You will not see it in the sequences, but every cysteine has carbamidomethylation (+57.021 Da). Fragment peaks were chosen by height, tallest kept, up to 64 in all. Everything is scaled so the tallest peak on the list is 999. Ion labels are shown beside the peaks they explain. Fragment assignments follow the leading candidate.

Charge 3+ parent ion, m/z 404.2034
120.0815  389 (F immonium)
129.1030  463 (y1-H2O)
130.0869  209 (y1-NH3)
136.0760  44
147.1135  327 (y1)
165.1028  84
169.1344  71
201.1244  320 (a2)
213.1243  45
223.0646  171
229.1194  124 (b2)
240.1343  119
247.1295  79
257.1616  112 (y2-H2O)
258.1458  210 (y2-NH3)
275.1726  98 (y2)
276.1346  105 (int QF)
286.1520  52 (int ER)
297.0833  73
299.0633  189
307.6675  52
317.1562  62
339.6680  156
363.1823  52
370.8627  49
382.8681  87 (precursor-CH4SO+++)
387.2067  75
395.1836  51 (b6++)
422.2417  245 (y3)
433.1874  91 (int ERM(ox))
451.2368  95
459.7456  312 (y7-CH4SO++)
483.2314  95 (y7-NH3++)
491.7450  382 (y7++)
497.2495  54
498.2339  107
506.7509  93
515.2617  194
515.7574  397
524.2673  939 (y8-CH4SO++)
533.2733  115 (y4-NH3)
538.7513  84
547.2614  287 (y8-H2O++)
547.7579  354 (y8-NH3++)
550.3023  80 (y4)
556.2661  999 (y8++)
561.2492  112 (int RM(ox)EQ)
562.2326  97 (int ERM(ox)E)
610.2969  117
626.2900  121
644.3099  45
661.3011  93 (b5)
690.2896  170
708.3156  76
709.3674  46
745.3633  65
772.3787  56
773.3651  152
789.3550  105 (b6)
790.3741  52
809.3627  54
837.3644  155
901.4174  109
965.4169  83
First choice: VERM(ox)EQFQK
Probability: 0.99
Runners-up: none
Modifications: oxidation on M4 | Chemical formula: C51H83N15O17S | Calculated mass: 1209.5812 Da | Intensity explained: 65% | Bonds covered: 6 of 8 | Species: Homo sapiens | Neutral mass: 1209.588 Da | Order not shown by the fragments: R3-E5

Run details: The sample was prepared from Homo sapiens. The protease used was trypsin. The technique used to fragment the peptides was HCD.